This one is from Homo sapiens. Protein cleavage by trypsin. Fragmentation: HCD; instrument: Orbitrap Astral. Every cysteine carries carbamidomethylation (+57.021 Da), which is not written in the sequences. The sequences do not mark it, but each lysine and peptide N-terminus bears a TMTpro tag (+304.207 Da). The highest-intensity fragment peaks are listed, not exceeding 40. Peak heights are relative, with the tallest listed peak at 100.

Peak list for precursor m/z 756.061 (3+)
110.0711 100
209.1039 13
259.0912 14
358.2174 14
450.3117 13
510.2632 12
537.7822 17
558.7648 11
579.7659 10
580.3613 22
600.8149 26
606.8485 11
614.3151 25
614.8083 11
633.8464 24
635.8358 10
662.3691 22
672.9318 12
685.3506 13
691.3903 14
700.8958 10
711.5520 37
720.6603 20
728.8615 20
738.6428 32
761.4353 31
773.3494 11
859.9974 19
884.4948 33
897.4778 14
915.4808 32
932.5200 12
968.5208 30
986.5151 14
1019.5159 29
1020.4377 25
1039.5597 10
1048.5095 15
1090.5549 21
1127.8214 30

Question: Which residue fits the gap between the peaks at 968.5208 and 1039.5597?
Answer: A residue mass of 71.0371, that of alanine (A), matches the observed gap of 71.0389.

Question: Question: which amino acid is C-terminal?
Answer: Lysine [K].

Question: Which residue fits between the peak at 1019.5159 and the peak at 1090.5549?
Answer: The residue matching the gap of 71.0390 is alanine (A), residue mass 71.0371.

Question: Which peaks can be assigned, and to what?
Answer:
y2+ +EK: 580.3613
y5+ +STE: 897.4778
y6+ +A: 968.5208
y7+ +A: 1039.5597
b3+ +ELD: 662.3691
b4+ +V: 761.4353
b6+ +EE: 1019.5159
b7+ +A: 1090.5549
b8++ +H: 614.3151
b10++ +AA: 685.3506
b11++ +S: 728.8615
y3-H2O+: 691.3903
int. AH: 209.1039
int. EE: 259.0912
H immonium: 110.0711

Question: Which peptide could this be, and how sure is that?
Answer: ELDVEEAHAASTEEK
Est. probability: 0.99
Not ruled out: none in contention

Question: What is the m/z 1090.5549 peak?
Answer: The peak at m/z 1090.5549 is the ion b7+, which here means the first 7 residues (ELDVEEA), charge 1+.